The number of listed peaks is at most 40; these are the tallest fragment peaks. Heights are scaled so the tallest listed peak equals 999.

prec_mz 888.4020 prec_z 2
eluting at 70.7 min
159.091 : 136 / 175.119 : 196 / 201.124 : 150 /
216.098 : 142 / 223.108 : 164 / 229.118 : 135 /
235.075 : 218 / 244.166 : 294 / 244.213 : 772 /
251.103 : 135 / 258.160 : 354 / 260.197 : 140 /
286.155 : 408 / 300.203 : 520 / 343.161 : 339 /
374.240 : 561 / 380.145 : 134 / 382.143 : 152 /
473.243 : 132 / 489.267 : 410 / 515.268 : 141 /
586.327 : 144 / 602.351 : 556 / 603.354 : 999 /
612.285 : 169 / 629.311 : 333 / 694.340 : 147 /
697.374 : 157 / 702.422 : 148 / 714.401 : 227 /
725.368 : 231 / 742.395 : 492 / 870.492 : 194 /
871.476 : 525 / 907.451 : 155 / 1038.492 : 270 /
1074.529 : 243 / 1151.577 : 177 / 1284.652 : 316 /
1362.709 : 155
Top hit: M(ox)SFDQLMNVTADYPK
Confidence: 90%
PTMs: oxidation on M1
Molecular formula: C77H118N18O26S2
Bonds covered: 7 of 14
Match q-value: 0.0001
Protein: N-acetylmuraminidase (EHI_014400, C4LXS4)
Species: Entamoeba histolytica
Observed mass: 1774.789 Da
Ions assigned: 235.08 [b2] | 244.17 [y2] | 382.14 [b3] | 694.34 [y6] | 907.45 [y8] | 1038.49 [y9] | 1151.58 [y10]

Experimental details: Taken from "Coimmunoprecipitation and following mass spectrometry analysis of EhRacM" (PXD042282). The sample was prepared from Entamoeba histolytica HM-1:IMSS. Conditions of this sample: strain: HM-1:IMSS; material: trophozoites; genotype: empty vector (pEhEx-HA mock); treatment: DSP crosslinking; medium: BIS medium; extract: anti-HA co-immunoprecipitation eluate. Cleavage enzyme: trypsin. The instrument in this experiment was Orbitrap Fusion Lumos.